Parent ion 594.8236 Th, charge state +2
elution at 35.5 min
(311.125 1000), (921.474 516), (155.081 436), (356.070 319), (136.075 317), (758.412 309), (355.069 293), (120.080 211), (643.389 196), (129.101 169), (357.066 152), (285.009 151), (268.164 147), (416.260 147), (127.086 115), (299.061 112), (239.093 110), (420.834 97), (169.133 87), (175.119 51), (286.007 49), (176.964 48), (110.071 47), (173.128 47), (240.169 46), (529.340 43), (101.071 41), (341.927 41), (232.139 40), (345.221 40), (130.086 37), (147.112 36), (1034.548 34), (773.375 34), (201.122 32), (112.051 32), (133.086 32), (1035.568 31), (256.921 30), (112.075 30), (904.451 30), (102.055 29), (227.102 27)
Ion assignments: y8 921.474, b2 155.081, immonium Y 136.075, y7 758.412, y6 643.389, b3 268.164, y4 416.260, a2 127.086, y1 175.119, a3 240.169, y5 529.340, y2 232.139, y3 345.221, y9 1034.548, b7 773.375, y8-NH3 904.451
Putative peptide: [Delta:H(2)C(2)]-AGIYDNLALGR
Match confidence: high, 85%
Explained intensity: 43%
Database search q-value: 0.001
Protein match: Chemotaxis protein methyltransferase 1 (cheR1, Q9KQ06)
Position in protein: 156-166
Protein's organism: Vibrio cholerae
Order not shown by the fragments: A1-G2

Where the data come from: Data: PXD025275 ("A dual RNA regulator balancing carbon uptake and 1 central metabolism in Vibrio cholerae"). The sample was taken from Vibrio cholerae O1 biovar El Tor str. N16961. Experimental condition: material: cell lysate immunoprecipitate; genotype: wild type with empty vector control; treatment: anti-FLAG pull-down; medium: LB; time: mid-log phase. Proteolytic enzyme: trypsin. Data were collected with HCD fragmentation on Q Exactive Plus.